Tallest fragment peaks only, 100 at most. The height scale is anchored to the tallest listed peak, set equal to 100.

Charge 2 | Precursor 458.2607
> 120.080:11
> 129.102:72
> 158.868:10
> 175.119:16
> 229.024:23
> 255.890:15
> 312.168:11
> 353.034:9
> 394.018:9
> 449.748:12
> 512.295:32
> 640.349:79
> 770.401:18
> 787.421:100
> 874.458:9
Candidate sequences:
1) KFQSHIR [0.99]
Formula: C41H66N14O10; Matched intensity: 65%; Backbone bonds with an ion: 4 of 6; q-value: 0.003
Annotation: 175.119 [y1]; 512.295 [y4]; 640.349 [y5]; 787.421 [y6]; 312.168 [y5-NH3^2]; 770.401 [y6-NH3]; 449.748 [prec-NH3^2]; 120.080 [immonium F]

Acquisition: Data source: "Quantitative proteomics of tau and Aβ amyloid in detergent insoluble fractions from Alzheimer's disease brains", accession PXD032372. The sample originates from Homo sapiens. Experimental condition: material: frontal cortex; clinical group: Alzheimer's disease. Digested with trypsin. The instrument was Orbitrap Eclipse, and the fragmentation method was HCD.